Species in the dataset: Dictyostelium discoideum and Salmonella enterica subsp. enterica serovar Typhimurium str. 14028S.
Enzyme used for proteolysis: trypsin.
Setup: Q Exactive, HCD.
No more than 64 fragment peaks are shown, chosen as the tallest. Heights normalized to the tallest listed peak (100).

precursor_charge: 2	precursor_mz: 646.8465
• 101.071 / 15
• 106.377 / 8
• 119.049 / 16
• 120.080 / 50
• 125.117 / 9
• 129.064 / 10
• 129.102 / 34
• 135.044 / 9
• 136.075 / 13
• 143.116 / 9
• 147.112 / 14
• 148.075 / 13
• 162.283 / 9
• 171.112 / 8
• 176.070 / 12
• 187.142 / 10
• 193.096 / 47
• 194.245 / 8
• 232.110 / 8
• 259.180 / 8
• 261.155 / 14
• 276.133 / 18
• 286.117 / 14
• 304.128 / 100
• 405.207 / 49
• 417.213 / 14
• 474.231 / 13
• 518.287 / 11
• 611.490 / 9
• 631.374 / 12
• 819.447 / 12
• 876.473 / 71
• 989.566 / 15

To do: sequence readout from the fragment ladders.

Precursor record: m/z 646.8465 | charge 2+ | neutral mass 1291.678 Da.

Beginning at water plus a proton (19.018), read the y ions from the C-terminus:
y1 147.112: +128.094 = K
y2 261.155: +114.043 = N
y4 405.207: +144.052 = a gap (could be G + S, in either order)
y5 518.287: +113.080 = L/I
y6 631.374: +113.087 = L/I
y8 819.447: +188.073 = a gap (could be G + M, or S + T, in either order)
y9 876.473: +57.026 = G
y10 989.566: +113.093 = L/I
Going from the last y ion to the whole peptide (MH+): 303.12 = a gap (could be M(+15.99) + R, in either order)

b series | from N-terminus | start H+ (1.007):
b1 176.070: +175.063 = F with the terminal +27.99
b2 304.128: +128.058 = Q
b3 417.213: +113.085 = L/I
b4 474.231: +57.018 = G

Sequence with mass gaps: [Formyl]-FQLG[188.073]LL[144.052]NK. I and L are not distinguished.

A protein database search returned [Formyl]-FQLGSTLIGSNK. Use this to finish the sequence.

ST weighs 188.080, for the gap of 188.073.
GS weighs 144.053, for the gap of 144.052.
The whole peptide comes to 1291.677 Da, against 1291.678 measured.

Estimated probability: 0.90
Peak annotations:
147.11  y1
261.16  y2
405.21  y4
518.29  y5
631.37  y6
819.45  y8
876.47  y9
989.57  y10
176.07  b1
304.13  b2
417.21  b3
474.23  b4
129.10  y1-H2O
286.12  b2-H2O
148.08  a1
276.13  a2
143.12  int(LG-CO)
171.11  int(LG)
101.07  Imm-Q
120.08  Imm-F